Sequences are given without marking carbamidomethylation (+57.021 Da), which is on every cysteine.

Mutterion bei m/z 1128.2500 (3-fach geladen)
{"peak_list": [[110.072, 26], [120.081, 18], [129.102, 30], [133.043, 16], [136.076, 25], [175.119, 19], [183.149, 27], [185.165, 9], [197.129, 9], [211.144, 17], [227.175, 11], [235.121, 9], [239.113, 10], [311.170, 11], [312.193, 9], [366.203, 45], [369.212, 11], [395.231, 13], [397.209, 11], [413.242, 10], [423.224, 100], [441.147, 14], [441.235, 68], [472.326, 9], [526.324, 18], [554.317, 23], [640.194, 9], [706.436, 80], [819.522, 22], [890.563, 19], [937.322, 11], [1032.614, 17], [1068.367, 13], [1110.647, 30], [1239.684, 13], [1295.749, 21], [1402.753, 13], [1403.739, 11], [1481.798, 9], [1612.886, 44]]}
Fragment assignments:
imm. H: 110.07
imm. Y: 136.08
y1: 175.12
y4: 472.33
y6: 706.44
y7: 819.52
y8: 890.56
y10: 1110.65
y11: 1239.68
y12: 1402.75
y14: 1612.89
Best candidate: (carb)-RTTGIVMDSGDGVTHTVPIYEGYALPHAILR (confidence 90%)
Formula: C149H236N42O46S | Theoretical neutral mass: 3381.7140 Da | Error: +4.2 ppm | Cleavages seen: 9 of 30 | Order taken from the database: R1-V17, P18-I19, G22-Y23, P26-H27, A28-L30

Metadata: Organism(s): Homo sapiens. The fragments were produced by HCD.